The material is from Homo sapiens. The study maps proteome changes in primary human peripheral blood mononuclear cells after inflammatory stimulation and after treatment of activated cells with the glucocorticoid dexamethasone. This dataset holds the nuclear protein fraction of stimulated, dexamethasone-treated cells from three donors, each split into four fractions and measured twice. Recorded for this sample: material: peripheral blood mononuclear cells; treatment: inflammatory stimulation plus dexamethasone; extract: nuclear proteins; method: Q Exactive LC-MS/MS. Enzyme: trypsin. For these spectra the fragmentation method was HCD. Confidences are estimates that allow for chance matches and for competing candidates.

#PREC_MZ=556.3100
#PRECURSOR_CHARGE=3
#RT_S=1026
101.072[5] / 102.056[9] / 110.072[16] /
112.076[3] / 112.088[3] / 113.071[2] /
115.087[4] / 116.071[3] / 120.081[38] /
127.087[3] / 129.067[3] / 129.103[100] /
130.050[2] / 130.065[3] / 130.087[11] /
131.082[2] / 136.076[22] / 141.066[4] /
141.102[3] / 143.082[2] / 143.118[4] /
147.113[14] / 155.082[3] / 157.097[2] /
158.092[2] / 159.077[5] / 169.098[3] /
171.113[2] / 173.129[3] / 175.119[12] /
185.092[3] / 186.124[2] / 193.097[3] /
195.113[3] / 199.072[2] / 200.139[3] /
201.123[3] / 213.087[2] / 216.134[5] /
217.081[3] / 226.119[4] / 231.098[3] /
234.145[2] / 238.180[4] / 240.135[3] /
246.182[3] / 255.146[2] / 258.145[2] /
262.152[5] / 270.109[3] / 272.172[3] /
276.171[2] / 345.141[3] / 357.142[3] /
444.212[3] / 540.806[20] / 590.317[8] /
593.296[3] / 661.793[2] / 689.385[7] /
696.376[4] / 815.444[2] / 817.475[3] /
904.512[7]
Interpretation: FKGTESISKVSEQVK (90%)
Modifications: none; Chemical formula: C73H123N19O25; Monoisotopic mass: 1665.8938 Da; Backbone bonds with an ion: 7 of 14; Organism: Homo sapiens; Measured neutral mass: 1665.908 Da
Peak assignments: 101.072 -> immonium Q | 102.056 -> immonium E | 120.081 -> immonium F | 129.103 -> y_1-H2O+ | 130.087 -> y_1-NH3+ | 147.113 -> y_1+ | 158.092 -> b_3-H2O++ | 246.182 -> y_2+ | 276.171 -> b_2+ | 345.141 -> int. SEQ | 444.212 -> int. VSEQ | 590.317 -> y_5+ | 689.385 -> y_6+ | 696.376 -> y_13++ | 817.475 -> y_7+ | 904.512 -> y_8+